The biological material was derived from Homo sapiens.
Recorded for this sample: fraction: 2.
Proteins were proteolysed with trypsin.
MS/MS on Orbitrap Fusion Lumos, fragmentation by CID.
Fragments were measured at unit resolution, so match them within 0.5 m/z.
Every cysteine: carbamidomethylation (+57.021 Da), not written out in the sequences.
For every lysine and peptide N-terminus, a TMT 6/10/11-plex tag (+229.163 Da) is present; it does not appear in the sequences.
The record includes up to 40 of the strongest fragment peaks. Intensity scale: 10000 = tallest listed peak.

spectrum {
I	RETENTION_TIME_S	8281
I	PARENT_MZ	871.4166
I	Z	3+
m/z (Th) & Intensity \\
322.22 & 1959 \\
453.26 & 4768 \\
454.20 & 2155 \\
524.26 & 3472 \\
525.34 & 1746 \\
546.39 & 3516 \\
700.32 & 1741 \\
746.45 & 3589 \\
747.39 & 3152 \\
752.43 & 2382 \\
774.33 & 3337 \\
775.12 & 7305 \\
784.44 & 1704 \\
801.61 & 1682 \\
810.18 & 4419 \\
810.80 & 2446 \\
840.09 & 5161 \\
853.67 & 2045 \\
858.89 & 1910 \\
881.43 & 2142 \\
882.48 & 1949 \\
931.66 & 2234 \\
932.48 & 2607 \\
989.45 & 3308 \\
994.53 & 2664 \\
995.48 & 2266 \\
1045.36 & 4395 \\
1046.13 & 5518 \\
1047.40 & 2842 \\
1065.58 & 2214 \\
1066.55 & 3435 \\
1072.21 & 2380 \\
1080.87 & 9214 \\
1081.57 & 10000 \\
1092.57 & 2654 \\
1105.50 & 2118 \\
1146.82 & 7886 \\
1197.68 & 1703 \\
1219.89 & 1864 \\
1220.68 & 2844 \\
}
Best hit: CGVSIGEDGPSQMALEDLAMFR
P(correct): 0.99
Also possible: none
Modified residues: only the fixed ones
Formula: C107[13C]4H179N28[15N]O37S3
Precursor error: -0.1 ppm
Bonds covered: 12 of 21
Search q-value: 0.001
From protein: Transketolase (TKT, P29401)
Location: 417-438
Protein's organism: Homo sapiens
Precursor neutral mass: 2611.228 Da
Specificity: one end was not made by the enzyme
Residues the ladder does not order: C1-V3, S4-I5, G6-E7, G9-M13, D17-L18
Peaks accounted for:
b19++ 1080.87
y3 453.26
b14++ 810.18
b18++ 1045.36
b5 746.45
b3 546.39
y4 524.26
b13++ 774.33
b8 1047.40
y8 994.53
b7 932.48
y6 752.43
y9 1065.58
y7 881.43
y2 322.22
b21++ 1219.89
b12-H2O++ or b12-NH3++ 700.32